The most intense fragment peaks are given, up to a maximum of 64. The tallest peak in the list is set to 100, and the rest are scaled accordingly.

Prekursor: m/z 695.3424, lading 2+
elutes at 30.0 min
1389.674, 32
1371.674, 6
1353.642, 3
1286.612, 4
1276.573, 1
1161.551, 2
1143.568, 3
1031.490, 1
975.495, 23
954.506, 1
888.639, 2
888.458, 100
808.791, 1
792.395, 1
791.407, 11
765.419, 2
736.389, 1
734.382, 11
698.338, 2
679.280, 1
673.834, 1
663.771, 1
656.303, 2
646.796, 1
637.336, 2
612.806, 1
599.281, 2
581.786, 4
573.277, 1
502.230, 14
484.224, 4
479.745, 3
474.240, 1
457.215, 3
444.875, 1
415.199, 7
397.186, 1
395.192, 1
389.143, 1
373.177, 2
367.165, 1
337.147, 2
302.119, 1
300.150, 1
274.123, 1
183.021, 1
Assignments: y5 637.336; y6 734.382; y7 791.407; y8 888.458; y9 975.495; y10 1161.551; b3 415.199; b4 502.230; b5 599.281; b6 656.303; y10-H2O 1143.568; b3-H2O 397.186; b4-H2O 484.224; precursor 1389.674; int. DWS 389.143
Match: LDWSPGPEGYIR (firm)
Formula: C64H92N16O19
Calculated mass: 1388.6725 Da
Error: -1.6 ppm
Cleavages seen: 6 of 11
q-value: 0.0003
Observed mass: 1388.670 Da
Stretches of unproven order: L1-D2, E8-R12

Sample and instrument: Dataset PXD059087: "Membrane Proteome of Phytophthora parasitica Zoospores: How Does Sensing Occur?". Sample: Phytophthora nicotianae. Proteolytic enzyme: trypsin. MS/MS acquired on timsTOF Pro.